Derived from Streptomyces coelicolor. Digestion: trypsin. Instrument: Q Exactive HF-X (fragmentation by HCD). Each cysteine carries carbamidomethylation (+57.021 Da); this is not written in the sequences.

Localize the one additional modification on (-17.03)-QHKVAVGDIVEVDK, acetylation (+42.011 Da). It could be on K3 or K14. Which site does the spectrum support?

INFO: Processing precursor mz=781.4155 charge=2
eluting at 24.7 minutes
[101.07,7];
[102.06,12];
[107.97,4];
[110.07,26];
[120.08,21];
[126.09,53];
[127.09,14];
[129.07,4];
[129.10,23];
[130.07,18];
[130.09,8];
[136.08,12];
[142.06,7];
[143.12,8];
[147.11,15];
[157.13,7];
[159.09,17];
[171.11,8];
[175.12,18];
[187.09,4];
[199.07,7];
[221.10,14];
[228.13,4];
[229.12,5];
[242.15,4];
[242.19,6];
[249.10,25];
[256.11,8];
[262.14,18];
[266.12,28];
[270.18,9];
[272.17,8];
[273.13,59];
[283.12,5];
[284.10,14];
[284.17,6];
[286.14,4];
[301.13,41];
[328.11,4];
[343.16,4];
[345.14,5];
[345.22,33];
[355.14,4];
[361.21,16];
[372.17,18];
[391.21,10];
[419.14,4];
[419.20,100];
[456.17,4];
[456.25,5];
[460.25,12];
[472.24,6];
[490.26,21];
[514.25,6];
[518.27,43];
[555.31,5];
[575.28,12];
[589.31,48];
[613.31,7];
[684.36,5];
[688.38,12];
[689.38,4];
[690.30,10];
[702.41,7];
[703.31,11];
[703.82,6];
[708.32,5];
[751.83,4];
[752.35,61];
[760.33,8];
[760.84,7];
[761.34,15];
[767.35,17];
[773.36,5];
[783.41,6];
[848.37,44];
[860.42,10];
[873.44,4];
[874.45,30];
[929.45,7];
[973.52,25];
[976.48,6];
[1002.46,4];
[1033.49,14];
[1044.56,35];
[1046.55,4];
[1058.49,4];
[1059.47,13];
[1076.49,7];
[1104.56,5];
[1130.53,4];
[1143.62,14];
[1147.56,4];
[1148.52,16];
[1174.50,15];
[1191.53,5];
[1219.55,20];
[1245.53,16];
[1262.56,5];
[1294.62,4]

For b3 at 419.20, b4 at 518.27 and b5 at 589.31, K3 gives a match and placement on K14 gives none. The residue carrying it is K3: (-17.03)-QHK(+42.01)VAVGDIVEVDK.

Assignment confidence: confident, 99%
Annotation:
101.07 imm Q
102.06 imm E
110.07 imm H
126.09 imm K(ac)-NH3
129.10 y1-H2O
130.09 y1-NH3
143.12 imm K(ac)
147.11 y1
221.10 a2
228.13 internal AVG
249.10 b2
262.14 y2
270.18 internal VAV
286.14 internal GDI
343.16 internal AVGD
361.21 y3
391.21 a3
419.20 b3
472.24 y4-H2O
518.27 b4
589.31 b5
688.38 b6
702.41 y6
860.42 b8
874.45 y8
973.52 b9
1044.56 y10
1143.62 y11